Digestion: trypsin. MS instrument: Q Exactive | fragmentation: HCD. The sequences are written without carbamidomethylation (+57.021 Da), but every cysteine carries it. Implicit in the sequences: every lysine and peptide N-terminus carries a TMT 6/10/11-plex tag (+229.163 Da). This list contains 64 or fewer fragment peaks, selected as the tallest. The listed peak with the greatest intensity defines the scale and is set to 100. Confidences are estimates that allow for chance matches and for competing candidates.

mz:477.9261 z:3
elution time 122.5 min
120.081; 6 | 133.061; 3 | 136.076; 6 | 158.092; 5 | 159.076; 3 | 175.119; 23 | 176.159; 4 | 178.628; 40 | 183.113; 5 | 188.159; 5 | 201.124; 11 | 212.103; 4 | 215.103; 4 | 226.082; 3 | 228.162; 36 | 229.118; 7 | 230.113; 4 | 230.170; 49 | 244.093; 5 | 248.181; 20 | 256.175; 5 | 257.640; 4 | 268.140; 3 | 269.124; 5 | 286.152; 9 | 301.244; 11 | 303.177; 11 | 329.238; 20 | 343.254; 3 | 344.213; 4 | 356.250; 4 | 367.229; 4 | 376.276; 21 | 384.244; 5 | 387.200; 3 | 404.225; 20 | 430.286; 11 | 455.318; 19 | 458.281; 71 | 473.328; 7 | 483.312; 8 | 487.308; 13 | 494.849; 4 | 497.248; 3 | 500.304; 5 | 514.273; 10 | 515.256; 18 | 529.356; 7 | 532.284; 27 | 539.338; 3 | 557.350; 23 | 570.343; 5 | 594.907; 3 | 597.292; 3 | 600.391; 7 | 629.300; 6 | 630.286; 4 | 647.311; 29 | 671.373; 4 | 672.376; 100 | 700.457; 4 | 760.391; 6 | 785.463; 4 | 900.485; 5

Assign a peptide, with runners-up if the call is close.
VEVDLDQTQR, probability 99%

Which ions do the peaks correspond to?
672.376: b4, 458.281: b2, 230.170: whole tag, 647.311: y5, 532.284: y4, 175.119: y1, 557.350: b3, 329.238: b1, 404.225: y3, 515.256: y4-17, 430.286: a2, 301.244: a1, 201.124: EV-28 internal, 303.177: y2, 514.273: y4-18, 286.152: y2-17, 529.356: a3, 229.118: EV internal, 760.391: y6, 629.300: y5-18, 244.093: DQ internal, 900.485: b6, 158.092: y1-17, 785.463: b5, 630.286: y5-17, 257.640: y4-18^2+, 230.113: QT internal, 215.103: VD internal, 212.103: QT-18 internal, 539.338: b3-18, 387.200: y3-17

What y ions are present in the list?
y1, y2, y3, y4, y5 and y6.